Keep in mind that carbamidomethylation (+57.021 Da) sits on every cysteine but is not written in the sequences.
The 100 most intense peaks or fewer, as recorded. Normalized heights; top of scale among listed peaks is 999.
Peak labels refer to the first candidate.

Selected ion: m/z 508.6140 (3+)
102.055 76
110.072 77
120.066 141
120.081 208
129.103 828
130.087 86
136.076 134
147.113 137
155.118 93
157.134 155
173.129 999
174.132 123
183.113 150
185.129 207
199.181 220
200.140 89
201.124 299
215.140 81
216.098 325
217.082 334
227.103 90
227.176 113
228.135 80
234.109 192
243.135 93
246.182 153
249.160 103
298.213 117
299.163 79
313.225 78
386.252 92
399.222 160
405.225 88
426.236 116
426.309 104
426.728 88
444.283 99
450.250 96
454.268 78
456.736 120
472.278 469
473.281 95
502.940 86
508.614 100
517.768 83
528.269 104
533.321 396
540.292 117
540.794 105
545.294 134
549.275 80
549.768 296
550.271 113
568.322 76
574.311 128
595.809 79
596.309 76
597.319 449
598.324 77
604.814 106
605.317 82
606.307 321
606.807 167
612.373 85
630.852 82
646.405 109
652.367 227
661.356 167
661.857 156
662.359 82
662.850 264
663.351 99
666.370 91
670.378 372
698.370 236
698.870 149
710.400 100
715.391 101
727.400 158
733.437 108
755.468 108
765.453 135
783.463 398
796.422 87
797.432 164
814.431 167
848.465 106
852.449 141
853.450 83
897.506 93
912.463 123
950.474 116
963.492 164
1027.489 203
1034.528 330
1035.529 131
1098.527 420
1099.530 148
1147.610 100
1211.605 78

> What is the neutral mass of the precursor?
M = (m/z − 1.00728) × 3 = 1522.820 Da.

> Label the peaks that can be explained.
147.113: y(1) +K | 450.250: y(3) +M(+15.99)R | 597.319: y(4) +F | 299.163: y(4)(2+) | 710.400: y(5) +L | 797.432: y(6) +S | 399.222: y(6)(2+) | 912.463: y(7) +D | 456.736: y(7)(2+) | 1027.489: y(8) +D | 1098.527: y(9) +A | 549.768: y(9)(2+) | 1211.605: y(10) +I | 606.307: y(10)(2+) | 662.850: y(11)(2+) +L | 698.370: y(12)(2+) +A | 200.140: b(2) +KA | 313.225: b(3) +L | 426.309: b(4) +I | 612.373: b(6) +AD | 727.400: b(7) +D | 814.431: b(8) +S | 129.103: y(1)-H2O | 130.087: y(1)-NH3 | 386.252: y(3)-CH4SO | 533.321: y(4)-CH4SO | 646.405: y(5)-CH4SO | 733.437: y(6)-CH4SO | 848.465: y(7)-CH4SO | 963.492: y(8)-CH4SO | 1034.528: y(9)-CH4SO | 517.768: y(9)-CH4SO(2+) | 1147.610: y(10)-CH4SO | 574.311: y(10)-CH4SO(2+) | 630.852: y(11)-CH4SO(2+) | 666.370: y(12)-CH4SO(2+) | 183.113: b(2)-NH3 | 796.422: b(8)-H2O | 502.940: p-NH3(3+) | 508.614: p(3+) | 298.213: int. ALI | 120.081: F immonium | 550.271: y(9)(2+) isotope | 598.324: y(4) isotope | 606.807: y(10)(2+) isotope | 663.351: y(11)(2+) isotope | 698.870: y(12)(2+) isotope | 1035.529: y(9)-CH4SO isotope | 1099.530: y(9) isotope

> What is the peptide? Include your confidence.
KALIADDSLFM(+15.99)RK
Estimated confidence: confident
Lower-ranked matches: -

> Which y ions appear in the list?
y1, y3, y4, y5, y6, y7, y8, y9, y10, y11 and y12.

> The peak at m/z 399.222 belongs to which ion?
It is y(6)(2+) at m/z 399.222: the last 6 residues (SLFMRK), charge 2+.

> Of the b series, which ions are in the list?
b2, b3, b4, b6, b7 and b8.

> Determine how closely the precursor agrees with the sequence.
Calc. m/z 508.6132, error +1.6 ppm.